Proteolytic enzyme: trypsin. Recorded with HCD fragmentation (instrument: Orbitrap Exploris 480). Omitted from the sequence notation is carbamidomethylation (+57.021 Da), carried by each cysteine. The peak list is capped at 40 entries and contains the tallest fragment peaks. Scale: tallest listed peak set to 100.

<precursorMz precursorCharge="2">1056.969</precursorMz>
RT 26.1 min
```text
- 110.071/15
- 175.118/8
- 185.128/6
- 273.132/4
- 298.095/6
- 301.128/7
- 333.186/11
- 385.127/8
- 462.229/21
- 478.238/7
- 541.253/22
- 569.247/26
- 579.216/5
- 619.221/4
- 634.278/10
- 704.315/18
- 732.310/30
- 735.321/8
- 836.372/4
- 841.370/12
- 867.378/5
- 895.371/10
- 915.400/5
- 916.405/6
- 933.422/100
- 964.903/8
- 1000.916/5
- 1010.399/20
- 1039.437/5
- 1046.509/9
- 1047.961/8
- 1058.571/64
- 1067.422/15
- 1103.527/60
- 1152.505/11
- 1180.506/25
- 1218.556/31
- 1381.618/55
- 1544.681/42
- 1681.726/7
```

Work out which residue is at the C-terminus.
R, arginine.

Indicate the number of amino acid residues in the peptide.
It contains 19 residues.

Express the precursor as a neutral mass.
Neutral mass: 2111.923 Da; formula: (m/z − 1.00728) × 2.

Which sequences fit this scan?
LASCHYYDGLPTTGDETGR
Assignment confidence: 0.99
Runners-up: none

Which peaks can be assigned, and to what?
m/z 933.42: y9
m/z 1103.53: y11
m/z 1381.62: y13
m/z 1544.68: y14
m/z 1218.56: y12
m/z 732.31: b6
m/z 569.25: b5
m/z 1180.51: b10
m/z 541.25: a5
m/z 462.23: y4
m/z 1010.40: b8
m/z 704.32: a6
m/z 1067.42: b9
m/z 110.07: immonium H
m/z 841.37: y15(2+)
m/z 333.19: y3
m/z 1152.51: a10
m/z 634.28: y6
m/z 895.37: b7
m/z 1046.51: y10
m/z 385.13: int. SCH
m/z 964.90: y17(2+)
m/z 175.12: y1
m/z 735.32: y7
m/z 1047.96: p-18(2+)
m/z 1681.73: y15
m/z 301.13: int. HY
m/z 298.10: int. CH
m/z 185.13: b2
m/z 916.41: y9-17
m/z 579.22: int. HYYD
m/z 867.38: a7
m/z 273.13: int. HY-28
m/z 836.37: y8

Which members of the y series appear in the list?
y1, y3, y4, y6, y7, y8, y9, y10, y11, y12, y13, y14, y15 and y17.

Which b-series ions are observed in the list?
b2, b5, b6, b7, b8, b9 and b10.

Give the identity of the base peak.
The peak at m/z 933.422 comes from y9, that is, the last 9 residues (PTTGDETGR), charge 1+.